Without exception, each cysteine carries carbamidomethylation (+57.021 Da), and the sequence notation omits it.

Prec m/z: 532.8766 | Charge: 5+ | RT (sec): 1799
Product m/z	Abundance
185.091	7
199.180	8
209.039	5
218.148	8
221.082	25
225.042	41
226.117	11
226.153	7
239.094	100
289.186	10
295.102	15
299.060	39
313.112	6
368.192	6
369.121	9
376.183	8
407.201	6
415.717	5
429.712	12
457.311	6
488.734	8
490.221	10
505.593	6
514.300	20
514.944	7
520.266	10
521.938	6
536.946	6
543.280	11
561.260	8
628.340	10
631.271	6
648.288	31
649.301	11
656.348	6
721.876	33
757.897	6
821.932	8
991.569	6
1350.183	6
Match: KLSKPCQNKTEISQVGTISANNDK
Match confidence: 90%
Other possibilities: nothing close
Elemental formula: C110H190N34O40S
Error: -5.0 ppm
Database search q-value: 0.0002
Protein: Chaperonin GroEL (groEL, A0A0K2G9S5)
Taxon: Nitrospira moscoviensis
Residues the ladder does not order: K1-K4, P5-S13, V15-I18, N22-K24
Annotation: y3 376.183 | b4 457.311 | y4 490.221 | y5 561.260 | y6-NH3 631.271 | y6 648.288 | b13²⁺ 757.897 | b14²⁺ 821.932

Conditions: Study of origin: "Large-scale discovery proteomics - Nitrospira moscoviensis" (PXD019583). Source organism: Nitrospira moscoviensis. Conditions of this sample: run type: fraction series; strain: M-1; genome: NZ_CP011801.1; material: cells; medium: NOB mineral salts medium with nitrite; setting: membrane bioreactor, steady state; extract: soluble protein fraction, high pH reversed-phase fractionated; fraction: high pH fraction 5. Protease: trypsin. Spectra were acquired on Q Exactive.